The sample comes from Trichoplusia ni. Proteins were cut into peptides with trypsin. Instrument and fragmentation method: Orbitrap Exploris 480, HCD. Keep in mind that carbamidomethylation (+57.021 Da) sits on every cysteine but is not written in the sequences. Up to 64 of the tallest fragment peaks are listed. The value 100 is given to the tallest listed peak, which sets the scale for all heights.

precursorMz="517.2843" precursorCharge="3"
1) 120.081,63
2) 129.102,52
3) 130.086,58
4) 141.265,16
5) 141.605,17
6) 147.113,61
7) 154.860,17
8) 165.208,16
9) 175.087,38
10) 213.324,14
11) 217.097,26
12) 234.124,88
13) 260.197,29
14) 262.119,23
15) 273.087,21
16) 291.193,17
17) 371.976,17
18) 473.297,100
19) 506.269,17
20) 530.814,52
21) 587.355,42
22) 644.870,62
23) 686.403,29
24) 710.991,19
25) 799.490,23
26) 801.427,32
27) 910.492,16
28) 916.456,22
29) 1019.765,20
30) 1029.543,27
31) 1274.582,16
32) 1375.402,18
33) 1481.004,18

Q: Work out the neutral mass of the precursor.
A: 1548.831 Da, obtained as 3 × (m/z − 1.00728).

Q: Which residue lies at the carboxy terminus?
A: The residue is lysine (K).

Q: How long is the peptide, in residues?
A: Residue count: 13.

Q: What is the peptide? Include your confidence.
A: NFDLDTRIAMLLK - 99%

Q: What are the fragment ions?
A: 120.081 is Imm-F, 129.102 is y1-H2O, 130.086 is y1-NH3, 147.113 is y1, 234.124 is a2, 260.197 is y2, 262.119 is b2, 473.297 is y8^2+, 530.814 is y9^2+, 587.355 is y10^2+, 644.870 is y11^2+

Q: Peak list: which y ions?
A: y1, y2, y8, y9, y10 and y11.

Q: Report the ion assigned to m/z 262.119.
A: What appears at m/z 262.119 is b2, namely the first 2 residues (NF), charge 1+.